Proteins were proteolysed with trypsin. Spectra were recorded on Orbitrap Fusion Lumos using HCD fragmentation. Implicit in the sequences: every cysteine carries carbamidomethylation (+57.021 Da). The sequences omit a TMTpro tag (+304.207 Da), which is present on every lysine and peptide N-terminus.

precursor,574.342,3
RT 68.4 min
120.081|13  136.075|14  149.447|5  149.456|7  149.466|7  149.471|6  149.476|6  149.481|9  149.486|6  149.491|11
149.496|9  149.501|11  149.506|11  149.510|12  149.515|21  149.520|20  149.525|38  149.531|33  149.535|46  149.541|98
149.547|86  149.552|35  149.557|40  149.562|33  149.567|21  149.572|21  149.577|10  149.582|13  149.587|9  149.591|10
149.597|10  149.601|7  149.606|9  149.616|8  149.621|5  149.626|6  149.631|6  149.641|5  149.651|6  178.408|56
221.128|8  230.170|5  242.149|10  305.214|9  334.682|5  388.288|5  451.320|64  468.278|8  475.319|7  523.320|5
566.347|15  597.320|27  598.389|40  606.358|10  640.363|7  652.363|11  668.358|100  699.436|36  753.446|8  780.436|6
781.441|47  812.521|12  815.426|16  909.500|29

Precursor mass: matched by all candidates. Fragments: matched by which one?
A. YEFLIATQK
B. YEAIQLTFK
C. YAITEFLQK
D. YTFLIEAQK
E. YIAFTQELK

YEAIQLTFK, choice B.

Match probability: 99%
Assigned peaks: 120.081 = imm F, 136.075 = imm Y, 305.214 = whole tag, 451.320 = y1, 468.278 = b1, 597.320 = b2, 598.389 = y2, 640.363 = a3, 668.358 = b3, 699.436 = y3, 753.446 = a4, 781.441 = b4, 812.521 = y4, 909.500 = b5